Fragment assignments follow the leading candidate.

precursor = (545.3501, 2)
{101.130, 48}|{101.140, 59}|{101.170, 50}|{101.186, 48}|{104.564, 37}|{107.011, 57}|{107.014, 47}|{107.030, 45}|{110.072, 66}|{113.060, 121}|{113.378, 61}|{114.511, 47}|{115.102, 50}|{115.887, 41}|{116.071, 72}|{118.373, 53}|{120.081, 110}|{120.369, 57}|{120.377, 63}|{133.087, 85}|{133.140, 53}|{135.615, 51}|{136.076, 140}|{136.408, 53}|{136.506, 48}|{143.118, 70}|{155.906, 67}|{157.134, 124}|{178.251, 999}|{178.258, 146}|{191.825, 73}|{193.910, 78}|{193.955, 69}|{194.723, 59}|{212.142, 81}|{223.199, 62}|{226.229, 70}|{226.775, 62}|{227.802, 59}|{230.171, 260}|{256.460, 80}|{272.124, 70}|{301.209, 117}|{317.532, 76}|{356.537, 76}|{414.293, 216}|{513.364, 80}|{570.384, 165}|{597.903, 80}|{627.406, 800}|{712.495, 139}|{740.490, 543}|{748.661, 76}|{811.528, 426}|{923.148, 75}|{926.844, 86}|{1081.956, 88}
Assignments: {"b1 +[+229.1629]-A": 301.209, "b2 +I": 414.293, "b3 +V": 513.364, "b4 +G": 570.384, "b5 +G": 627.406, "b6 +I": 740.490, "b7 +A": 811.528, "a6": 712.495, "Imm-F": 120.081, "cleaved tag": 230.171}
Proposed peptide: [+229.1629]-AIVGGIAIF
How sure: 0.99
Runners-up: none found
Modified residues: a TMT 6/10/11-plex tag on the N-terminus; Calculated monoisotopic mass: 1088.6797 Da; Matched intensity: 41%; From protein: Acetyl-coenzyme A carboxylase carboxyl transferase subunit alpha (accA, B8FTK8); Location: 96-104; Taxon: Desulfitobacterium hafniense; Cleavage: one end was not made by the enzyme; Stretches of unproven order: I8-F9

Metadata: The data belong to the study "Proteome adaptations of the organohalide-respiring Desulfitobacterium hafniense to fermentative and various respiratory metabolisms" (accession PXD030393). Material from Desulfitobacterium hafniense DCB-2 was analysed. Recorded for this sample: strain: DCB-2; material: cells; extract: OFF-Gel peptide fraction; fraction: 05. Digest: trypsin. The peptide ions were fragmented by HCD; the mass spectrometer was Orbitrap Fusion Lumos.